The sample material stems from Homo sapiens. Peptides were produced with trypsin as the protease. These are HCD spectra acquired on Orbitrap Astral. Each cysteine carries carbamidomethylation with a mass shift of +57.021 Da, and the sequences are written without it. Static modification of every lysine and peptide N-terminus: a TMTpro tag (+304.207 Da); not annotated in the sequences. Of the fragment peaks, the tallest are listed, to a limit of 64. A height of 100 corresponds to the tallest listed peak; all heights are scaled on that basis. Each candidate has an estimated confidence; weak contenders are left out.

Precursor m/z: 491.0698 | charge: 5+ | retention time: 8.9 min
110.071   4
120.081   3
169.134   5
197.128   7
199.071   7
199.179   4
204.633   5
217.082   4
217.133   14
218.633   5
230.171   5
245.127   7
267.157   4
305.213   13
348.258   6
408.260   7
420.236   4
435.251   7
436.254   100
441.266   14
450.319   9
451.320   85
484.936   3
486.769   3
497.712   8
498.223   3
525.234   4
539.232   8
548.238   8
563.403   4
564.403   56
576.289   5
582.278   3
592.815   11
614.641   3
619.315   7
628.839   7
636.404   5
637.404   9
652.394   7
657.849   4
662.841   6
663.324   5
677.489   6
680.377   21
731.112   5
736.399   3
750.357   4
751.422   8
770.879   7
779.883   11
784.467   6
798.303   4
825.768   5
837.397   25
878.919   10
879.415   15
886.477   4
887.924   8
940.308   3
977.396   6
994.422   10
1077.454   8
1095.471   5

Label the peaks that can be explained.
451.320 → y1 +K
564.403 → y2 +L
677.489 → y3 +L
886.477 → y14^2
436.254 → b1 +M
680.377 → b3 +PF
592.815 → b8^2
779.883 → b12^2
837.397 → b13^2 +D
887.924 → b14^2 +T
662.841 → b10-H2O^2
770.879 → b12-H2O^2
878.919 → b14-H2O^2
879.415 → b14-NH3^2
408.260 → a1
169.134 → internal PV-CO
197.128 → internal PV
199.071 → internal SE-H2O
217.082 → internal SE
217.133 → internal PF-CO
245.127 → internal PF
576.289 → internal PVNHGA
110.071 → H immonium
120.081 → F immonium
305.213 → tag ion

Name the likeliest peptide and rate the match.
MPFPVNHGASSEDTLLK
Certainty: 0.99
Competing matches: none

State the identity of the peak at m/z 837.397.
The ion b13^2 gives the peak at m/z 837.397; it corresponds to the first 13 residues (MPFPVNHGASSED), charge 2+.